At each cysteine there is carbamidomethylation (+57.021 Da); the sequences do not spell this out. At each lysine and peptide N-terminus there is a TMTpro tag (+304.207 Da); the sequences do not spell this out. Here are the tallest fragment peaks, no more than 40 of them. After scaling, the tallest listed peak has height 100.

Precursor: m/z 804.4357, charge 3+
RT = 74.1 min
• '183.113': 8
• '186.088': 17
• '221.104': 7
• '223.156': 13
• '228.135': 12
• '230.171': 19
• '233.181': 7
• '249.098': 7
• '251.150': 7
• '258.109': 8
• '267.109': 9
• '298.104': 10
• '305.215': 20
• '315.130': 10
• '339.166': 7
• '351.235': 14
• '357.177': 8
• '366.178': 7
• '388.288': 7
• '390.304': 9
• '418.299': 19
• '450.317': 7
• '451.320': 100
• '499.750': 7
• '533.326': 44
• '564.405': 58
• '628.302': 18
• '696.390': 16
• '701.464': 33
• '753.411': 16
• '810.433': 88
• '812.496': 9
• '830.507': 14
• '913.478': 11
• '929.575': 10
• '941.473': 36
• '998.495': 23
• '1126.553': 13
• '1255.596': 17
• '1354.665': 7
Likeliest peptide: LDYGGMGQEVQVEHIK (0.99)
PTMs: only the fixed ones; Theoretical neutral mass: 2410.2812 Da; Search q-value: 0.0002; Species: Rattus norvegicus; Observed mass: 2410.285 Da; Order not fixed by the main ion series: none
Labelled peaks:
186.088 internal GQ
223.156 internal HI-CO
228.135 internal VQ
249.098 internal EH-H2O
251.150 internal HI
258.109 internal QE
267.109 internal EH
305.215 tag ion
315.130 internal GQE
339.166 internal QEV-H2O
351.235 y3++
357.177 internal QEV
366.178 internal VEH
390.304 a1
418.299 b1
451.320 y1
533.326 b2
564.405 y2
696.390 b3
701.464 y3
753.411 b4
810.433 b5
812.496 y4-H2O
830.507 y4
913.478 a6
929.575 y5
941.473 b6
998.495 b7
1126.553 b8
1255.596 b9
1354.665 b10

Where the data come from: The analysed material came from Rattus norvegicus. Sample details: strain: Wistar (RjHan:WI), male; material: liver; fraction: 1. Digestion was done with trypsin. Instrument: Q Exactive HF (fragmentation by HCD).